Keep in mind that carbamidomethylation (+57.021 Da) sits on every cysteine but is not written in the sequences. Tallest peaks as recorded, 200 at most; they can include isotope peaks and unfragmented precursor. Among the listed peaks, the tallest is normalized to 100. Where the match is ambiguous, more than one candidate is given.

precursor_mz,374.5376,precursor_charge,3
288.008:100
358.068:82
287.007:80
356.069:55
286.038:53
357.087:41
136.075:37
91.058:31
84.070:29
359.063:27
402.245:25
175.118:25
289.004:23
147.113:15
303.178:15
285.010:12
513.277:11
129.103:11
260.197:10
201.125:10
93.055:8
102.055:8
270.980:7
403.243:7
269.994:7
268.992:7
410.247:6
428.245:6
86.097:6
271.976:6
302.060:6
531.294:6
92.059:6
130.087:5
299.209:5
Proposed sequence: KGLEYEVQR 99%
Matched intensity: 19%; Bonds covered: 6 of 8; From protein: Aspartyl/glutamyl-tRNA(Asn/Gln) amidotransferase subunit B (gatB, Q04M42); Residues: 224-232; Observed mass: 1120.591 Da
Peak identities:
ion	m/z
immonium Y	136.075
y3	402.245
y1	175.118
y2	303.178
y4-H2O	513.277
immonium E	102.055
b4-H2O	410.247
b4	428.245
immonium L/I	86.097
y4	531.294
b3	299.209

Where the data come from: Species listed for the study: Streptococcus pneumoniae TIGR4 and Streptococcus pneumoniae D39. Sample details: strain: D39; genotype: wild type; material: cell lysate; extract: size-exclusion fractions 4-5, >10 kDa, SDS-PAGE band. Digestion protease: trypsin. Instrument | Q Exactive HF.